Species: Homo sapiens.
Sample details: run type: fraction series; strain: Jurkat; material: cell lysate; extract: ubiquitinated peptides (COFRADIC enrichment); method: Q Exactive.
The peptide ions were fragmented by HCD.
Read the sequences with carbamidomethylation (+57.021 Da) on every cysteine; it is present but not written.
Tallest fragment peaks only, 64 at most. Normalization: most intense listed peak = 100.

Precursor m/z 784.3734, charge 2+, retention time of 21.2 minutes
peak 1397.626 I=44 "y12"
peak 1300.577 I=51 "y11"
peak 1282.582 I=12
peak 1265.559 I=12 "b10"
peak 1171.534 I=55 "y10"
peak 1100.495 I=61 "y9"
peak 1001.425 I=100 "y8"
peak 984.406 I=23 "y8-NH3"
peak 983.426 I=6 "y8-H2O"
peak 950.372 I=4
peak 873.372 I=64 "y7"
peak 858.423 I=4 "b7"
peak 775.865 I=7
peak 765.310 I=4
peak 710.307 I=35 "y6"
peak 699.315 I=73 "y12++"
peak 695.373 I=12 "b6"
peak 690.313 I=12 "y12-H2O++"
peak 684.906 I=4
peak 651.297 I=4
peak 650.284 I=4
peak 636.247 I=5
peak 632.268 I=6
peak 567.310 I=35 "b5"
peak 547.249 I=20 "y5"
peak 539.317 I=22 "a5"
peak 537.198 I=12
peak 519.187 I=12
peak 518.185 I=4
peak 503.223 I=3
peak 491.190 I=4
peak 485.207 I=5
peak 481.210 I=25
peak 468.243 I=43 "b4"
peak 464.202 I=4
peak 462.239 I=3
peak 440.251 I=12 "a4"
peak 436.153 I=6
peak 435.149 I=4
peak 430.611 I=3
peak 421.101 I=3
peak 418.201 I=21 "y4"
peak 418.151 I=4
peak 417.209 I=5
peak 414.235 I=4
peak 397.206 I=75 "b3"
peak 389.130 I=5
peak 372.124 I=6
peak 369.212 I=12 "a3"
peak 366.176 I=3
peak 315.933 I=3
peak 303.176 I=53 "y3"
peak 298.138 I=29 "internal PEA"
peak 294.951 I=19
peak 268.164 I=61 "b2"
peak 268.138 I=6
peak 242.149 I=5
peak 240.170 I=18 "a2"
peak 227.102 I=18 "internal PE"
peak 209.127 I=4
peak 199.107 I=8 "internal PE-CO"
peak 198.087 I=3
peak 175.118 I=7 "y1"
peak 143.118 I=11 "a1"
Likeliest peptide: (+42.01)-KPEAVQYYEDGAR
Assignment confidence: 70%
Could also be: K(+42.01)PEAVQYYEDGAR, 30%
Positional isomers that this scan does not fully resolve.